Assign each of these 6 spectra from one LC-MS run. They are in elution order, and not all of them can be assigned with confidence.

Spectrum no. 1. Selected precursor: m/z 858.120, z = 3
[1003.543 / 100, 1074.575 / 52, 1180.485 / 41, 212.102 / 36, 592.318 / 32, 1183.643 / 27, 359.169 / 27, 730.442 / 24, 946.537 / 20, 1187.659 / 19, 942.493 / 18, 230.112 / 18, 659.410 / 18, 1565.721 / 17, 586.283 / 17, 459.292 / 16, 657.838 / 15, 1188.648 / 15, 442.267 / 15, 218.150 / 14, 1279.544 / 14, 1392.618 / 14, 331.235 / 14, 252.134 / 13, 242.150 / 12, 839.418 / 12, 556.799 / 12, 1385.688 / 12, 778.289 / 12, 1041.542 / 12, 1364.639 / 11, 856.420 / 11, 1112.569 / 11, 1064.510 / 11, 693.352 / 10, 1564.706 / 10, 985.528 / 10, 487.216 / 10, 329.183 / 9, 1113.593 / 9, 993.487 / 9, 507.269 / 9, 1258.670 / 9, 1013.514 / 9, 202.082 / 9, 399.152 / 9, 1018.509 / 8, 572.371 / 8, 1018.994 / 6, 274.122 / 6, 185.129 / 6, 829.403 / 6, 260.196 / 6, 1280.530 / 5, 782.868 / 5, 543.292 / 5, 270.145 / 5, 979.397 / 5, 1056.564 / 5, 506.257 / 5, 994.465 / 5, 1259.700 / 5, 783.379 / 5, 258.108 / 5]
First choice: TDELEIIIGGSGSLSTFFRLFNR - tentative
Precursor neutral mass: 2571.338 Da
Annotation:
m/z 1041.542: b10
m/z 1385.688: b14

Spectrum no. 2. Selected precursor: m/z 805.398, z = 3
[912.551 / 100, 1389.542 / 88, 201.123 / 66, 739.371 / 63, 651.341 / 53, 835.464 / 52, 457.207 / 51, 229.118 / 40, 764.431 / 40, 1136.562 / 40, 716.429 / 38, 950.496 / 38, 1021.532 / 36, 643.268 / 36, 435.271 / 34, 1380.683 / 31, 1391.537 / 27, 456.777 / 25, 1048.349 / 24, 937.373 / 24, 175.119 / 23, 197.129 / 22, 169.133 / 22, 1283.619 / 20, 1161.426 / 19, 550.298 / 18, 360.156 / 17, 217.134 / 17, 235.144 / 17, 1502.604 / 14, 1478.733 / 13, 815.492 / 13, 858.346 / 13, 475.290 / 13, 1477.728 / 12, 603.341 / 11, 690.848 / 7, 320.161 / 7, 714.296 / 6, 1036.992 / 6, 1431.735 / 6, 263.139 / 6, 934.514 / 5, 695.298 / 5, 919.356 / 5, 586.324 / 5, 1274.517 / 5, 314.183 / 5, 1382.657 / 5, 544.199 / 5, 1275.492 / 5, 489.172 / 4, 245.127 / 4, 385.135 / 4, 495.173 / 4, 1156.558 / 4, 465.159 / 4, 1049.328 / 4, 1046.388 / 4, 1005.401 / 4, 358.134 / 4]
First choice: no peptide assigned
Precursor neutral mass: 2413.172 Da
Several fragments fit a peptide of similar m/z: VYGEDGGQMPPFDADALTDFIR (3+), giving y1 175.119, b2 263.139, b3 320.161, y3 435.271, y4 550.298, y5 651.341, y6 764.431, y7 835.464, b9 937.373, y8 950.496, y9 1021.532, y10 1136.562, y11 1283.619, y12 1380.683, y13 1477.728

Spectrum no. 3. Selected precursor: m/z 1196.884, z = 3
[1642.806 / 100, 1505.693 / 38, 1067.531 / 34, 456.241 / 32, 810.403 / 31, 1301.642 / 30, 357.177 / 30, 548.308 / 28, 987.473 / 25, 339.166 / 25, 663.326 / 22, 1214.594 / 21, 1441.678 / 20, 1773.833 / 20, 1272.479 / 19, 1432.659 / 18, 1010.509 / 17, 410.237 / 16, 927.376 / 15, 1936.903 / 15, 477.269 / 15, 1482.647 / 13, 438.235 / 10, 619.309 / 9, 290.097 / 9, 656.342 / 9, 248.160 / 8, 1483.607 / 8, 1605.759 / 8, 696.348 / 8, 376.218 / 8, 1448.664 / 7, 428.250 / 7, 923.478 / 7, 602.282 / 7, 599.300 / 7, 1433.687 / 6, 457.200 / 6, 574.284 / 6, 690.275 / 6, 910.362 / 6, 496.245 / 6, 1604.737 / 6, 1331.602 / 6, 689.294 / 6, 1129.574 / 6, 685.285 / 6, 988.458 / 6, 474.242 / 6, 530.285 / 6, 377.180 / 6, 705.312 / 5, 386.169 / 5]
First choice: no peptide assigned
Precursor neutral mass: 3587.630 Da
Several fragments fit a peptide of similar m/z: AAANESYGYTEDPIVSSDIVGM[Oxidation]SFGSLFDATQTK (3+), giving y2 248.160, y3 376.218, y4 477.269, y5 548.308, y6 663.326, y7 810.403, y8 923.478, y9 1010.509, y10 1067.531, y12 1301.642, y13 1448.664, b14 1482.647, y14 1505.693

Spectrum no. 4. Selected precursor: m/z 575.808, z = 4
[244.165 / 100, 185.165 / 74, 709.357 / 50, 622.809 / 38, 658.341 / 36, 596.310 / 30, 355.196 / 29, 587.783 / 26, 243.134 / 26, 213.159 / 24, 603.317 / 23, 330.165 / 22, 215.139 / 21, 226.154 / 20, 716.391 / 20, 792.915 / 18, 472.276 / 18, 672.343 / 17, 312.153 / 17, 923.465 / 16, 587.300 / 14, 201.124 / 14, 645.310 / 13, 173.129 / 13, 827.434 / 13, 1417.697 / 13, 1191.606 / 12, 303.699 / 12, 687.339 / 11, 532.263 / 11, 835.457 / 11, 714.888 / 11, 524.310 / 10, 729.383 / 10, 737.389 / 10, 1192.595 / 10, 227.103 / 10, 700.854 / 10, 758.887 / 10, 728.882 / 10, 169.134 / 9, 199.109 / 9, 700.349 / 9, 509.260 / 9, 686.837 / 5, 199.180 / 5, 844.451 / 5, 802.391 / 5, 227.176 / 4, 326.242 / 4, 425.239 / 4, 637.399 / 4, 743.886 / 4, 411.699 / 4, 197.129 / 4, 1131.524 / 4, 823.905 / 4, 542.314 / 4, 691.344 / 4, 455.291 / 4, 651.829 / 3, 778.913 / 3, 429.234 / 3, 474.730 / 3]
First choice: not identified
Precursor neutral mass: 2299.203 Da

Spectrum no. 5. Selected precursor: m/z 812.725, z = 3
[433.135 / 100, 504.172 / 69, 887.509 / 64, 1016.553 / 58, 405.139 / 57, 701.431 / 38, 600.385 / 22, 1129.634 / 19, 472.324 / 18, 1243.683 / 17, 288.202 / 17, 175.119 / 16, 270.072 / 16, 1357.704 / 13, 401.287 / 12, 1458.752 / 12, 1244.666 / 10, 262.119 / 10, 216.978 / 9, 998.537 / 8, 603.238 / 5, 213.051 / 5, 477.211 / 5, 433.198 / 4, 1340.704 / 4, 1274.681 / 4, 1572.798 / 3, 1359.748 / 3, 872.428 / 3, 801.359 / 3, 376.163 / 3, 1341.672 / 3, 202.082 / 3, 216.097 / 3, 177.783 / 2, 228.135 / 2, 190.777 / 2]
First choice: unassigned
Precursor neutral mass: 2435.153 Da

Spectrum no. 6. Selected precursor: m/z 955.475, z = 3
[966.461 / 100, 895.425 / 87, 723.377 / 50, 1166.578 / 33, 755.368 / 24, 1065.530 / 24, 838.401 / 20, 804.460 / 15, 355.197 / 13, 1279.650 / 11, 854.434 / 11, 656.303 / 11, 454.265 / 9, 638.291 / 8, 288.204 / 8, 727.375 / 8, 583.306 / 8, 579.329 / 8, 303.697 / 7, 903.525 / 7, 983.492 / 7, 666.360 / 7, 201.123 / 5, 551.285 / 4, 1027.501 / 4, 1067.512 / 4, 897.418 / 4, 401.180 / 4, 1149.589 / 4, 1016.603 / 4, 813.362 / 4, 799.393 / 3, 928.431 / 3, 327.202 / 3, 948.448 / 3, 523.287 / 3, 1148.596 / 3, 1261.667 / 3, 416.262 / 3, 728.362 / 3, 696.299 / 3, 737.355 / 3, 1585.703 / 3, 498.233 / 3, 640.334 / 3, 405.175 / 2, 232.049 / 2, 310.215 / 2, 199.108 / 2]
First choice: no reliable match
Precursor neutral mass: 2863.403 Da

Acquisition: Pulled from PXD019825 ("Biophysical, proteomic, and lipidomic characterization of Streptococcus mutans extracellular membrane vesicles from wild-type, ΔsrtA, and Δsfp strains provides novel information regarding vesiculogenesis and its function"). Sampled organism(s): Streptococcus mutans serotype C. Experimental condition: material: cytoplasmic membrane; medium: Terleckyj defined medium; genotype: sfp deletion. enzyme=trypsin. Instrument used: Q Exactive HF.